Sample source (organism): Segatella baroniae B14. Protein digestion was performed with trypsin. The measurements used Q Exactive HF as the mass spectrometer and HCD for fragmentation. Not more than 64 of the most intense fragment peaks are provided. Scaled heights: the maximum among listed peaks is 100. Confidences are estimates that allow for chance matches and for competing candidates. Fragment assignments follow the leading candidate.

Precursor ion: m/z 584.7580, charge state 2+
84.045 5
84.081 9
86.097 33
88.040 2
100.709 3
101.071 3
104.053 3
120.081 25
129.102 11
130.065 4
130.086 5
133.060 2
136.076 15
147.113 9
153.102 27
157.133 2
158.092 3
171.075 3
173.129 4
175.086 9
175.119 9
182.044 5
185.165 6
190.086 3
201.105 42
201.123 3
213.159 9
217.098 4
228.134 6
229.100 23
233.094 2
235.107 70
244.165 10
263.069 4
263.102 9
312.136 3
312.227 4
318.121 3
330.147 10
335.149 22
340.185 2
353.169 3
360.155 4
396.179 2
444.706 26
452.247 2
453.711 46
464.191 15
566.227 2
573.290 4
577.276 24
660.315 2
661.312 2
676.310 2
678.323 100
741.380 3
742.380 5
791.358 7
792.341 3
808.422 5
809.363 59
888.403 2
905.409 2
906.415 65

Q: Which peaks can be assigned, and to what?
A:
  175.119 y1
  335.149 y2
  464.191 y3
  577.276 y4
  678.323 y5
  809.363 y6
  906.415 y7
  453.711 y7(2+)
  263.102 b2
  360.155 b3
  158.092 y1-NH3
  318.121 y2-NH3
  660.315 y5-H2O
  791.358 y6-H2O
  792.341 y6-NH3
  396.179 y6-H2O(2+)
  888.403 y7-H2O
  444.706 y7-H2O(2+)
  88.040 a1
  235.107 a2
  201.105 PM-CO internal
  229.100 PM internal
  233.094 MT internal
  312.136 PMT-H2O internal
  330.147 PMT internal
  84.045 Imm-E-H2O
  86.097 Imm-L/I
  104.053 Imm-M
  120.081 Imm-F

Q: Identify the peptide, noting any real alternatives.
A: DFPMTLEC[+57.0215]R, 99%

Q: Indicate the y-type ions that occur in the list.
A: y1, y2, y3, y4, y5, y6 and y7.

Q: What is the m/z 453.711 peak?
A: m/z 453.711 is labelled y7(2+), which refers to the last 7 residues (PMTLECR), charge 2+.

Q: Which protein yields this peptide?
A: Putative flavin reductase domain protein (PBR_1279, D8DTM8), residues 135 to 143.

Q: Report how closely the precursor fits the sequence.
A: Error in ppm: -3.3 (calculated m/z 584.7599).